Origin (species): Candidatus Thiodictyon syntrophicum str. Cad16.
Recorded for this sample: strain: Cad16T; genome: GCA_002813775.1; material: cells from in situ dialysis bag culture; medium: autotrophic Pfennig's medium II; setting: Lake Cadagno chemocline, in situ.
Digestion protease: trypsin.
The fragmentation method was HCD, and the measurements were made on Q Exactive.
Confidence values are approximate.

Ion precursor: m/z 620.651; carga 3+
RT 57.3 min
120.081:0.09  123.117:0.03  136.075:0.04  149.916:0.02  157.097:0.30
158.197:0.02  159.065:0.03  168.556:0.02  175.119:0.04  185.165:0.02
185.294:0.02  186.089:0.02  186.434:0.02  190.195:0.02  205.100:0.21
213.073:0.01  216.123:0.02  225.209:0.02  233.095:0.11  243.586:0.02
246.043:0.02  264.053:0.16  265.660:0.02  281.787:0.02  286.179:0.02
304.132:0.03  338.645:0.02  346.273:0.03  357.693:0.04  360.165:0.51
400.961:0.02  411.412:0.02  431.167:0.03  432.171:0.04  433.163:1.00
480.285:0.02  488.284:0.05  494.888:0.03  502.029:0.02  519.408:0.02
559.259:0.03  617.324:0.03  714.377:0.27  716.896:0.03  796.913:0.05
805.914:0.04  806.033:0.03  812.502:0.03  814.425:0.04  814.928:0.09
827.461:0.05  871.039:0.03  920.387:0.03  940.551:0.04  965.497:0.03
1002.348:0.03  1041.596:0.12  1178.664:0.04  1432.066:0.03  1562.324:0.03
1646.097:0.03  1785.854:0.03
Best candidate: TMAYTNHTLLPEALER
Confidence: confident, 99%
Competing matches: -
Modified residues: none | Molecular formula: C81H130N22O26S | Bonds covered: 9 of 15 | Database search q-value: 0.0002 | Protein match: Alpha-1,4 glucan phosphorylase (THSYN_07805, A0A2K8U5L3) | Residues: 373-388 | Taxon: Candidatus Thiodictyon | Order taken from the database: T1-M2, Y4-H7, A13-E15
Ions assigned: {"714.377": "y6", "205.100": "a2", "1041.596": "y9", "233.095": "b2", "488.284": "y4", "827.461": "y7", "357.693": "y6++", "175.119": "y1", "814.425": "y14++", "805.914": "y14-NH3++", "940.551": "y8", "136.075": "Y immonium", "920.387": "b8", "304.132": "b3", "617.324": "y5"}